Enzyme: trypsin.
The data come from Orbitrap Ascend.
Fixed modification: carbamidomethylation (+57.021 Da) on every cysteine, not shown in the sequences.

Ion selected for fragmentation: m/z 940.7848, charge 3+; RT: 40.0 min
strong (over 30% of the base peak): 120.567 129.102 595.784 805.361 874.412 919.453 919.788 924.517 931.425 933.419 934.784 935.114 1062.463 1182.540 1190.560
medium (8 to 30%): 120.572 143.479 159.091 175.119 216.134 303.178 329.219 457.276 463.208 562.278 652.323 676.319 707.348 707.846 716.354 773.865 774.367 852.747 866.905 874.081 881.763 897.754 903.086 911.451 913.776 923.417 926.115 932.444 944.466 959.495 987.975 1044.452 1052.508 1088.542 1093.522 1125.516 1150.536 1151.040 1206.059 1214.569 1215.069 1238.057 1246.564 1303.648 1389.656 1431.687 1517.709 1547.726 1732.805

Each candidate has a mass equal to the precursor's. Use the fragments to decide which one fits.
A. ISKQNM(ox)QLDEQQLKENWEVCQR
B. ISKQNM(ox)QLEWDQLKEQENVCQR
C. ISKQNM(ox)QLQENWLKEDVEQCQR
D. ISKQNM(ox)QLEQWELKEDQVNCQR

Answer: B

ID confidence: almost certain, 99%
Assignments:
ion	m/z
Imm-W	159.091
y1	175.119
internal SK	216.134
y2	303.178
b3	329.219
b4	457.276
y3	463.208
y4	562.278
y9++	595.784
y10++	652.323
y5	676.319
y11-H2O++	707.348
y11-NH3++	707.846
y11++	716.354
y12++	773.865
y12++ 13C	774.367
y6	805.361
y13++	866.905
y20+++	874.081
y20+++ 13C	874.412
y21+++	903.086
precursor-CH4SO+++	919.453
precursor-CH4SO+++ 13C	919.788
y14++	931.425
y7	933.419
precursor-H2O+++	934.784
precursor-NH3+++	935.114
b15++	944.466
b8	959.495
y15++	987.975
y8-H2O	1044.452
y8	1062.463
b9	1088.542
y17-CH4SO++	1093.522
y17++	1125.516
y18-CH4SO++	1150.536
y18-CH4SO++ 13C	1151.040
y18++	1182.540
y9	1190.560
y19-CH4SO++	1214.569
y19-CH4SO++ 13C	1215.069
y19-NH3++	1238.057
y19++	1246.564
y10	1303.648
b11	1389.656
y11	1431.687
b12	1517.709
y13	1732.805